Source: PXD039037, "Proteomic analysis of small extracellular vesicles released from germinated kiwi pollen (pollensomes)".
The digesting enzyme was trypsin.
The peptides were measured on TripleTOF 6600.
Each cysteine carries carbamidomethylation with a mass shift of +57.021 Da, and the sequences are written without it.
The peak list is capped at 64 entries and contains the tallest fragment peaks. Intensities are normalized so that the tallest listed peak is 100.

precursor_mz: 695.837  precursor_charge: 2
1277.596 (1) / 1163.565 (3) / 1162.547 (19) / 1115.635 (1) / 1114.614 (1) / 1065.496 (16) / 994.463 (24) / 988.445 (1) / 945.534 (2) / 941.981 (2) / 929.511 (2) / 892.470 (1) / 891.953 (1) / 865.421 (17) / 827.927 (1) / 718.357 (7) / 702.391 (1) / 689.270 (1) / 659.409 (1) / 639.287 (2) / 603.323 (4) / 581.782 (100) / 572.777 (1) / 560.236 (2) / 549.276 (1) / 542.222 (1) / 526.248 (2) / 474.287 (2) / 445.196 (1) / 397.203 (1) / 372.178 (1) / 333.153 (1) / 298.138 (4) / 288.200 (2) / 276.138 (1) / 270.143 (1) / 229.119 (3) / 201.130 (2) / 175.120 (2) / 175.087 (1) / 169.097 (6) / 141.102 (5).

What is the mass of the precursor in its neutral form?
A neutral mass of 1389.659 Da follows from (m/z − 1.00728) × 2.

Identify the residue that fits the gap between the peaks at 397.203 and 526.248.
The difference is 129.045, which corresponds to glutamate (E), residue mass 129.043.

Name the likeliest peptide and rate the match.
LDPAEFDEWIR (99%)

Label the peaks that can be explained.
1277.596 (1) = y(10) / 1163.565 (3) = n/a / 1162.547 (19) = y(9) / 1115.635 (1) = n/a / 1114.614 (1) = n/a / 1065.496 (16) = y(8) / 994.463 (24) = y(7) / 988.445 (1) = n/a / 945.534 (2) = n/a / 941.981 (2) = n/a / 929.511 (2) = n/a / 892.470 (1) = n/a / 891.953 (1) = n/a / 865.421 (17) = y(6) / 827.927 (1) = n/a / 718.357 (7) = y(5) / 702.391 (1) = n/a / 689.270 (1) = n/a / 659.409 (1) = n/a / 639.287 (2) = y(10)(2+) / 603.323 (4) = y(4) / 581.782 (100) = y(9)(2+) / 572.777 (1) = y(9)-H2O(2+) / 560.236 (2) = PAEFD internal / 549.276 (1) = n/a / 542.222 (1) = n/a / 526.248 (2) = b(5) / 474.287 (2) = y(3) / 445.196 (1) = n/a / 397.203 (1) = b(4) / 372.178 (1) = n/a / 333.153 (1) = n/a / 298.138 (4) = PAE internal / 288.200 (2) = y(2) / 276.138 (1) = n/a / 270.143 (1) = n/a / 229.119 (3) = b(2) / 201.130 (2) = n/a / 175.120 (2) = y(1) / 175.087 (1) = n/a / 169.097 (6) = PA internal / 141.102 (5) = PA-CO internal.

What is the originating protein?
Calcium-binding protein (CEY00_Acc27974, A0A2R6PM03), residues 115 to 125; it is shared, with other genes numbering 1.

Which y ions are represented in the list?
y1, y2, y3, y4, y5, y6, y7, y8, y9 and y10.